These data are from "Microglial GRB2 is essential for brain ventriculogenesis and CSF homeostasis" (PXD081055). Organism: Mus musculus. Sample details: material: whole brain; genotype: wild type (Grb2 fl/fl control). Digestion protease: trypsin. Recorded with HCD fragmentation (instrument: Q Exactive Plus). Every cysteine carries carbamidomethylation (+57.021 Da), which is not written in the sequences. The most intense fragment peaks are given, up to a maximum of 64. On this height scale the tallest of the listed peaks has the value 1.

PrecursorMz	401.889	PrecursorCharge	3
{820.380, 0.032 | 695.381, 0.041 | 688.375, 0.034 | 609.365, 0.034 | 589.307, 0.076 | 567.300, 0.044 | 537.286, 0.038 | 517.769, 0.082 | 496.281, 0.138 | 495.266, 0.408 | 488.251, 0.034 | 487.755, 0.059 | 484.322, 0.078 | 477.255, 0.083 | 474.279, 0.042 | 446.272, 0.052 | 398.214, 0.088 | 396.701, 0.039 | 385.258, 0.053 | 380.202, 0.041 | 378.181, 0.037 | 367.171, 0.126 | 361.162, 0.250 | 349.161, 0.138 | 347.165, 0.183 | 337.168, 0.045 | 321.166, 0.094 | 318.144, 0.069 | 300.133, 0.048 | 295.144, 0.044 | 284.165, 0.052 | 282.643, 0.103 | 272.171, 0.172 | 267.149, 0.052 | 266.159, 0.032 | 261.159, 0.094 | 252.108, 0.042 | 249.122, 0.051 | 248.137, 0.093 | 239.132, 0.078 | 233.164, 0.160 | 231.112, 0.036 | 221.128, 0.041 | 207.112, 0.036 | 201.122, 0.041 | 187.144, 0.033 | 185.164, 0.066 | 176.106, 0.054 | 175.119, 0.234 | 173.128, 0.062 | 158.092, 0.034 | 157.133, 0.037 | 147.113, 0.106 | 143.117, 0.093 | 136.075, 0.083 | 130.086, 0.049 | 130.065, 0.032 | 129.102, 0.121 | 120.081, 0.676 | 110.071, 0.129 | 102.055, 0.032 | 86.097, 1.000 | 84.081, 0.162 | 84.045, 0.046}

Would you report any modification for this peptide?
No, none.

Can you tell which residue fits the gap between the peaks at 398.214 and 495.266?
Measured gap 97.052 versus residue mass 97.053: a match to proline (P).

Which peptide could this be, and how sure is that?
LFFTSIPGGHK - 0.99

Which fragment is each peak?
84.081 = imm K-NH3 | 86.097 = imm L/I | 110.071 = imm H | 120.081 = imm F | 129.102 = y1-H2O+ | 130.086 = y1-NH3+ | 147.113 = y1+ | 173.128 = internal SI-CO | 201.122 = internal SI | 221.128 = internal FT-CO | 231.112 = internal FT-H2O | 233.164 = a2+ | 248.137 = y5++ | 249.122 = internal FT | 252.108 = internal GGH | 261.159 = b2+ | 266.159 = y2-H2O+ | 267.149 = internal FF-CO | 295.144 = internal FF | 349.161 = internal PGGH | 380.202 = y4-H2O+ | 398.214 = y4+ | 495.266 = y5+ | 695.381 = y7+